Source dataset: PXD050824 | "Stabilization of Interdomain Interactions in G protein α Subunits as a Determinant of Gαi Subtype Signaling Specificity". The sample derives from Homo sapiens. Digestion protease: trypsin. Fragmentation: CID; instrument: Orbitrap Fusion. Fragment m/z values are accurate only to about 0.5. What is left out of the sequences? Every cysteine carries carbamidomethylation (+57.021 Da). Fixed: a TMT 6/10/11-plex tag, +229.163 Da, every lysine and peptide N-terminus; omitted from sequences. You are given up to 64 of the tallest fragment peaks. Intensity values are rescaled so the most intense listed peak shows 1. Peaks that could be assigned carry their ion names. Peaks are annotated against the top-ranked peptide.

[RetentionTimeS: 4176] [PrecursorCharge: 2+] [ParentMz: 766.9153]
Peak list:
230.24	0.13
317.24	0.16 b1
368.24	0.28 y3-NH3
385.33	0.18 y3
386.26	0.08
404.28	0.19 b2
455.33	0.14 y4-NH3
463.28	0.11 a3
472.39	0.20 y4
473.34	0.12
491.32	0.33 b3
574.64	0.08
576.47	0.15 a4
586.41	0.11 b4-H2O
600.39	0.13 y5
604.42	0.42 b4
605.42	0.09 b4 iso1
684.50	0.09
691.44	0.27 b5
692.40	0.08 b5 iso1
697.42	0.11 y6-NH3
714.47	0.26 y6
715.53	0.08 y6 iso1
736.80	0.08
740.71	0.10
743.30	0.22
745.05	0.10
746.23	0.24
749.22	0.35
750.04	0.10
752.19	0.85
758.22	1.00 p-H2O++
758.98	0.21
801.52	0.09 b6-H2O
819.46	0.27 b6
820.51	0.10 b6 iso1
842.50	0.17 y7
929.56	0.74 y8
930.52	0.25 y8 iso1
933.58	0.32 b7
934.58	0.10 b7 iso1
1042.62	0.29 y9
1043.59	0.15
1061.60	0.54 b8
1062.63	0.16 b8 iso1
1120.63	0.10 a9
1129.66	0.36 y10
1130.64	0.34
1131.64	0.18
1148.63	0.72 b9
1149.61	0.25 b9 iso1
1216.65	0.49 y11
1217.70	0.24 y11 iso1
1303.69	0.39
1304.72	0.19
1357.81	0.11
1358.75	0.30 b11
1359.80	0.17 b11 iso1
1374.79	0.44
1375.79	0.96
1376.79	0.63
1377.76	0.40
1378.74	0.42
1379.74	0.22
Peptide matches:
- SSSLSQNQSPLR (very strong)
PTMs: only the fixed ones
Molecular formula: C60[13C]4H110N19[15N]O23
Monoisotopic mass: 1531.8157 Da
Mass error: +0.2 ppm
Explained intensity: 58%
Bonds covered: 10 of 11
From protein: Low-density lipoprotein receptor-related protein 12 (LRP12, Q9Y561)
Position in protein: 747-758
Taxon: Homo sapiens
Observed mass: 1531.816 Da
Stretches of unproven order: P10-L11